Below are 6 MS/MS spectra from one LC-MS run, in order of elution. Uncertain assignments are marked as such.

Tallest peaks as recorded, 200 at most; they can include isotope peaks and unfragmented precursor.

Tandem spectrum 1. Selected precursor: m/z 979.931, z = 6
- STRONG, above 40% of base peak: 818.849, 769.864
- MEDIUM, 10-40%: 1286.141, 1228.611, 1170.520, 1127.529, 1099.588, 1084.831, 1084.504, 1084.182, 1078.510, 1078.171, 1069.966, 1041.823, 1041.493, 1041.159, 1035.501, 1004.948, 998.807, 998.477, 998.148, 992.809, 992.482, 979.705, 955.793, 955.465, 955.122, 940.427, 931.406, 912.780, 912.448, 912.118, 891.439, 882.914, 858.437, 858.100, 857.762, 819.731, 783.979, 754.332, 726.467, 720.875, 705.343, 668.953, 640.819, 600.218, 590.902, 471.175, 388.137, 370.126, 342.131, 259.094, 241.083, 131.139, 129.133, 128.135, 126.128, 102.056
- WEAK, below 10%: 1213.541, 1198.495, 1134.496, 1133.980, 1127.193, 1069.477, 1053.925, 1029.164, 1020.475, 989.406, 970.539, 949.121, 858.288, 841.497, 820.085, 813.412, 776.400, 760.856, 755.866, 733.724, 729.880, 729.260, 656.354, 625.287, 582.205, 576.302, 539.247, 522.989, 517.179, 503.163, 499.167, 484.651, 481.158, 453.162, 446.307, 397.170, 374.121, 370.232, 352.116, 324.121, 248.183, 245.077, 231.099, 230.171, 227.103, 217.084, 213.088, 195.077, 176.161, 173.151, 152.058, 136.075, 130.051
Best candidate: (tmt)-S(ph)AAGS(ph)EK(tmt)EEEPEDEEEEEEEEEYDEEEEEEDDDRPPK(tmt)K(tmt)PR at M+2 (confidence 99%)
Measured neutral mass: 5873.542 Da (M+2 peak)
Ions assigned:
| m/z | ion |
|---|---|
| 102.056 | imm. E |
| 126.128 | tag reporter |
| 128.135 | tag reporter |
| 129.133 | tag reporter |
| 131.139 | tag reporter |
| 136.075 | imm. Y |
| 217.084 | int(ED-CO) |
| 227.103 | int(EP) |
| 230.171 | tag ion |
| 231.099 | int(EE-CO) |
| 241.083 | int(EE-H2O) |
| 245.077 | int(ED) |
| 259.094 | int(EE) |
| 324.121 | int(PED-H2O) |
| 342.131 | int(PED) |
| 370.126 | int(EEE-H2O) |
| 370.232 | b2-H3PO4 |
| 374.121 | int(EDE) |
| 388.137 | int(EEE) |
| 397.170 | b1 |
| 446.307 | y7³⁺ |
| 471.175 | int(EPED) |
| 484.651 | y8³⁺ |
| 503.163 | int(EDEE) |
| 517.179 | int(EEEE) |
| 522.989 | y9³⁺ |
| 539.247 | b3 |
| 576.302 | b7-H3PO4²⁺ |
| 590.902 | y6²⁺ |
| 600.218 | int(PEDEE) |
| 625.287 | b7²⁺ |
| 640.819 | b8-H3PO4²⁺ |
| 668.953 | y7²⁺ |
| 705.343 | b9-H3PO4²⁺ |
| 726.467 | y8²⁺ |
| 729.260 | int(PEDEEE) |
| 754.332 | b9²⁺ |
| 769.864 | b10-H3PO4²⁺ |
| 776.400 | y15³⁺ |
| 783.979 | y9²⁺ |
| 818.849 | b10²⁺ |
| 841.497 | y10²⁺ |
| 857.762 | y17³⁺ |
| 858.100 | y17³⁺ 13C |
| 858.437 | y17³⁺ 13C2 |
| 882.914 | b12-H3PO4²⁺ |
| 912.118 | y18³⁺ |
| 912.448 | y18³⁺ 13C |
| 912.780 | y18³⁺ 13C2 |
| 940.427 | b13-H3PO4²⁺ |
| 955.122 | y19³⁺ |
| 970.539 | y12²⁺ |
| 989.406 | b13²⁺ |
| 998.148 | y20³⁺ |
| 998.477 | y20³⁺ 13C |
| 998.807 | y20³⁺ 13C2 |
| 1004.948 | b14-H3PO4²⁺ |
| 1041.159 | y21³⁺ |
| 1041.493 | y21³⁺ 13C |
| 1041.823 | y21³⁺ 13C2 |
| 1053.925 | b14²⁺ |
| 1069.477 | b15-H3PO4²⁺ |
| 1084.182 | y22³⁺ |
| 1099.588 | y14²⁺ |
| 1127.193 | y23³⁺ |
| 1127.529 | y23³⁺ 13C |
| 1133.980 | b16-H3PO4²⁺ |
| 1198.495 | b17-H3PO4²⁺ |
| 1228.611 | y16²⁺ |
| 1286.141 | y17²⁺ |

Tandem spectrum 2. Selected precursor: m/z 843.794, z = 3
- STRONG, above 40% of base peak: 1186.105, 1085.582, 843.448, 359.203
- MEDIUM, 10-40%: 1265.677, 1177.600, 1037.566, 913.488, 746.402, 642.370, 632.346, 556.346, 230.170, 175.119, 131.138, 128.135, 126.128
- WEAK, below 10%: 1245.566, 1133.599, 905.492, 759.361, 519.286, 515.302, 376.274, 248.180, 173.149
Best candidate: (tmt)-DGK(tmt)YDLDFK(tmt)SPTDPSR at M+1 (confidence 90%)
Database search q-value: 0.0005
Measured neutral mass: 2528.360 Da (M+1 peak)
Ions assigned:
| m/z | ion |
|---|---|
| 126.128 | tag reporter |
| 128.135 | tag reporter |
| 131.138 | tag reporter |
| 175.119 | y1 |
| 230.170 | tag ion |
| 359.203 | y3 |
| 519.286 | b5²⁺ |
| 632.346 | y9²⁺ |
| 746.402 | y11²⁺ |
| 759.361 | y7 |
| 1037.566 | b5 |
| 1085.582 | b13²⁺ |
| 1265.677 | b7 |

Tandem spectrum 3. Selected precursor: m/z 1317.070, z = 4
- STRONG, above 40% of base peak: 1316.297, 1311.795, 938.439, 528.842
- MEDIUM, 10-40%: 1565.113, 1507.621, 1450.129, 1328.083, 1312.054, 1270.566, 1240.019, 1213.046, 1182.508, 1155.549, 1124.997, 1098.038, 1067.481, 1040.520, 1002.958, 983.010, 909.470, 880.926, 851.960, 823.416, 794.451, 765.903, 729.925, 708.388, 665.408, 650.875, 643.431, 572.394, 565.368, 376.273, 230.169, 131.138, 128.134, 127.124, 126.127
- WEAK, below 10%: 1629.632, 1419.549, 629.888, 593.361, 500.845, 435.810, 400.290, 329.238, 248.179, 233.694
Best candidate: (tmt)-VK(tmt)LAADEDDDDDDEEDDDEDDDDDDFDDEEAEEK(tmt)APVK(tmt) at M+3 (confidence 99%)
Measured neutral mass: 5264.251 Da (M+3 peak)
Ions assigned:
| m/z | ion |
|---|---|
| 126.127 | tag reporter |
| 127.124 | tag reporter |
| 128.134 | tag reporter |
| 131.138 | tag reporter |
| 230.169 | tag ion |
| 329.238 | b1 |
| 376.273 | y1 |
| 400.290 | b3²⁺ |
| 435.810 | b4²⁺ |
| 500.845 | y5²⁺ |
| 528.842 | b6²⁺ |
| 565.368 | y6²⁺ |
| 572.394 | y3 |
| 593.361 | b7²⁺ |
| 629.888 | y7²⁺ |
| 643.431 | y4 |
| 650.875 | b8²⁺ |
| 665.408 | y8²⁺ |
| 708.388 | b9²⁺ |
| 729.925 | y9²⁺ |
| 765.903 | b10²⁺ |
| 794.451 | y10²⁺ |
| 823.416 | b11²⁺ |
| 851.960 | y11²⁺ |
| 880.926 | b12²⁺ |
| 909.470 | y12²⁺ |
| 938.439 | b13²⁺ |
| 983.010 | y13²⁺ |
| 1002.958 | b14²⁺ |
| 1040.520 | y14²⁺ |
| 1067.481 | b15²⁺ |
| 1098.038 | y15²⁺ |
| 1124.997 | b16²⁺ |
| 1155.549 | y16²⁺ |
| 1182.508 | b17²⁺ |
| 1213.046 | y17²⁺ |
| 1240.019 | b18²⁺ |
| 1270.566 | y18²⁺ |
| 1311.795 | precursor-H2O⁴⁺ |
| 1312.054 | precursor-NH3⁴⁺ |
| 1328.083 | y19²⁺ |
| 1450.129 | y21²⁺ |
| 1507.621 | y22²⁺ |

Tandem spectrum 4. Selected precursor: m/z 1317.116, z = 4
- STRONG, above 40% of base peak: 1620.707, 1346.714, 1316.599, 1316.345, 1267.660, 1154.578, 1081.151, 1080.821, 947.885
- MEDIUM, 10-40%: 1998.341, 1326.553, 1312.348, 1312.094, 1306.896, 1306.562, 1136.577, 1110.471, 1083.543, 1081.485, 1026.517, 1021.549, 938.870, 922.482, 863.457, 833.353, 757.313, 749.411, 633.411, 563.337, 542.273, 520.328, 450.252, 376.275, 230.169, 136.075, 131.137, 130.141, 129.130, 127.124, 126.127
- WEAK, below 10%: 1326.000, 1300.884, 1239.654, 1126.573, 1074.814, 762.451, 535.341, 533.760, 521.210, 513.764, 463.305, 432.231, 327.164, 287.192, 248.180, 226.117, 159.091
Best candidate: (tmt)-GYIWNYGAIPQTWEDPGHNDK(tmt)HTGC(cam)C(cam)GDNDPIDVC(cam)EIGSK(tmt) at M+2 (confidence 35%); or (tmt)-GYIWNYGAIPQTWEDPGHN(deam)DK(tmt)HTGC(cam)C(cam)GDNDPIDVC(cam)EIGSK(tmt) at M+1 (confidence 25%); or (tmt)-GYIWNYGAIPQTWEDPGHNDK(tmt)HTGC(cam)C(cam)GDN(deam)DPIDVC(cam)EIGSK(tmt) at M+1 (confidence 25%); or (tmt)-GYIWNYGAIPQ(deam)TWEDPGHNDK(tmt)HTGC(cam)C(cam)GDNDPIDVC(cam)EIGSK(tmt) at M+1 (confidence 5%)
Deamidation and a 13C precursor both add about 1 Da.
Measured neutral mass: 5264.435 Da (M+2 peak)
Ions assigned, assuming the first:
| m/z | ion |
|---|---|
| 126.127 | tag reporter |
| 127.124 | tag reporter |
| 129.130 | tag reporter |
| 130.141 | tag reporter |
| 131.137 | tag reporter |
| 136.075 | imm. Y |
| 159.091 | imm. W |
| 226.117 | int(PQ) |
| 230.169 | tag ion |
| 287.192 | b1 |
| 327.164 | int(PQT) |
| 376.275 | y1 |
| 450.252 | b2 |
| 463.305 | y2 |
| 520.328 | y3 |
| 521.210 | int(WNYG) |
| 535.341 | a3 |
| 563.337 | b3 |
| 633.411 | y4 |
| 749.411 | b4 |
| 757.313 | int(PQTWED) |
| 762.451 | y5 |
| 863.457 | b5 |
| 922.482 | y6 |
| 1021.549 | y7 |
| 1026.517 | b6 |
| 1080.821 | y25³⁺ |
| 1081.151 | y25³⁺ 13C |
| 1081.485 | y25³⁺ 13C2 |
| 1083.543 | b7 |
| 1136.577 | y8 |
| 1154.578 | b8 |
| 1267.660 | b9 |
| 1312.348 | precursor-NH3⁴⁺ |
| 1346.714 | y10 |

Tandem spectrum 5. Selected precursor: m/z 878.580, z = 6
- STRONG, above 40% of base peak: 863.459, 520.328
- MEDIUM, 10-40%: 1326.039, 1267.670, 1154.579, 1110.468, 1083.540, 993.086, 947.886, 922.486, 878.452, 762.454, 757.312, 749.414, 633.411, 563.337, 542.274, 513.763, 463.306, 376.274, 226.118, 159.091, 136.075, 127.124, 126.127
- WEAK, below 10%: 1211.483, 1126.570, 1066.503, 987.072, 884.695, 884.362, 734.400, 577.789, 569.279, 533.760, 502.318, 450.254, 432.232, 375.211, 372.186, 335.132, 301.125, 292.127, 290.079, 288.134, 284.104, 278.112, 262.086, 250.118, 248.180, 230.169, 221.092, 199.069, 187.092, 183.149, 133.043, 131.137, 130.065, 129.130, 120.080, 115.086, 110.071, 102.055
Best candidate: (tmt)-GYIWNYGAIPQTWEDPGHNDK(tmt)HTGC(cam)C(cam)GDNDPIDVC(cam)EIGSK(tmt) at M+3 (confidence 30%); or (tmt)-GYIWNYGAIPQTWEDPGHN(deam)DK(tmt)HTGC(cam)C(cam)GDNDPIDVC(cam)EIGSK(tmt) at M+2 (confidence 25%); or (tmt)-GYIWNYGAIPQTWEDPGHNDK(tmt)HTGC(cam)C(cam)GDN(deam)DPIDVC(cam)EIGSK(tmt) at M+2 (confidence 25%); or (tmt)-GYIWNYGAIPQ(deam)TWEDPGHNDK(tmt)HTGC(cam)C(cam)GDNDPIDVC(cam)EIGSK(tmt) at M+2 (confidence 5%)
Deamidation and a 13C precursor both add about 1 Da.
Measured neutral mass: 5265.436 Da (M+3 peak)
Ions assigned, assuming the first:
| m/z | ion |
|---|---|
| 102.055 | imm. E |
| 110.071 | imm. H |
| 126.127 | tag reporter |
| 127.124 | tag reporter |
| 129.130 | tag reporter |
| 131.137 | tag reporter |
| 133.043 | imm. C(cam) |
| 136.075 | imm. Y |
| 159.091 | imm. W |
| 221.092 | int(YG) |
| 226.118 | int(PQ) |
| 230.169 | tag ion |
| 250.118 | int(NY-CO) |
| 262.086 | int(C(cam)E-CO) |
| 278.112 | int(NY) |
| 288.134 | int(TW) |
| 290.079 | int(C(cam)E) |
| 292.127 | int(YGA) |
| 335.132 | int(NYG) |
| 376.274 | y1 |
| 450.254 | b2 |
| 463.306 | y2 |
| 502.318 | y3-H2O |
| 520.328 | y3 |
| 563.337 | b3 |
| 633.411 | y4 |
| 749.414 | b4 |
| 757.312 | int(PQTWED) |
| 762.454 | y5 |
| 863.459 | b5 |
| 922.486 | y6 |
| 1083.540 | b7 |
| 1154.579 | b8 |
| 1267.670 | b9 |

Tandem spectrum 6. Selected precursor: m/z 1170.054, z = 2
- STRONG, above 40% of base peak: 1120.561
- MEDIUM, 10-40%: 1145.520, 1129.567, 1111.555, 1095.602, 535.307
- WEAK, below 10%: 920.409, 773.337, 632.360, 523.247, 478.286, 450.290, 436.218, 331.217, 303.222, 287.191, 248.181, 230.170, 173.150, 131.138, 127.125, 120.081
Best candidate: (tmt)-TFGPPPSLS(ph)PGAFSYSSSSR at M+1 (confidence 80%); or (tmt)-TFGPPPS(ph)LSPGAFSYSSSSR at M+1 (confidence 10%)
Too few site-determining ions to place the modification firmly.
Measured neutral mass: 2338.093 Da (M+1 peak)
Ions assigned, assuming the first:
| m/z | ion |
|---|---|
| 120.081 | imm. F |
| 127.125 | tag reporter |
| 131.138 | tag reporter |
| 230.170 | tag ion |
| 303.222 | a1 |
| 331.217 | b1 |
| 436.218 | y4 |
| 450.290 | a2 |
| 478.286 | b2 |
| 523.247 | y5 |
| 535.307 | b3 |
| 632.360 | b4 |
| 773.337 | y7 |
| 920.409 | y8 |
| 1095.602 | b9-H3PO4 |
| 1120.561 | precursor-H3PO4²⁺ |
| 1145.520 | y11 |

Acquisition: The sample originates from Homo sapiens. The study compares two structurally related multi-kinase inhibitors, foretinib and cabozantinib, in lung cancer cells to explain their different anticancer activity. This dataset holds IMAC phosphoproteomics of H1155 cells treated with either drug or DMSO in duplicate, with all six samples combined in one TMT 6-plex pool and split into fractions. The sample: strain: NCI-H1155; material: cells; health: lung cancer cell line; dose: 1 µM; time: 3 h; extract: IMAC phosphopeptide enrichment; tmt channels: DMSO vehicle, foretinib, cabozantinib (duplicates each). Cleavage enzyme: trypsin. Note that the instrument was Q Exactive.